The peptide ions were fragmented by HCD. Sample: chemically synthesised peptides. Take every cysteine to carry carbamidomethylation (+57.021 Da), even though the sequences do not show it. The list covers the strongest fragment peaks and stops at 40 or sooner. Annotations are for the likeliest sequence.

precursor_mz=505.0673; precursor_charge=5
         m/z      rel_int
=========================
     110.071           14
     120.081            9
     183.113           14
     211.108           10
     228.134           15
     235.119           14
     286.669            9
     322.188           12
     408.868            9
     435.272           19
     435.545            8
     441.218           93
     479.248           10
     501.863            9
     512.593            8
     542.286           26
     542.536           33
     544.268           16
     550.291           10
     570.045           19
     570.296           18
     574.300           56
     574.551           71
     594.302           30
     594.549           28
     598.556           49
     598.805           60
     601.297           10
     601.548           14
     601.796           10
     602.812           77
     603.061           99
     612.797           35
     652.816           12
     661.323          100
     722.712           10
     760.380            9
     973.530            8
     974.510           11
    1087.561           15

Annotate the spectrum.
322.188 y2 +FR, 435.272 y3 +I, 286.669 y4^2+ +H, 544.268 y9^2+, 612.797 y10^2+ +H, 408.868 y10^3+, 661.323 y11^2+ +P, 441.218 y11^3+, 512.593 y13^3+ +TL, 550.291 y14^3+ +I, 722.712 y18^3+, 228.134 b2 +LN, 652.816 y11-NH3^2+, 211.108 b2-NH3, 110.071 imm(H), 120.081 imm(F)

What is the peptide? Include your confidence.
1) LNQFRVDITLPHNEANSHIFR - very strong

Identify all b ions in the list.
b2.

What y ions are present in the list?
y2, y3, y4, y9, y10, y11, y13, y14 and y18.

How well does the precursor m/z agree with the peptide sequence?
+0.6 ppm, based on a calculated m/z of 505.0670.

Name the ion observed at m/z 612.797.
m/z 612.797 is y10^2+: the last 10 residues (HNEANSHIFR), charge 2+.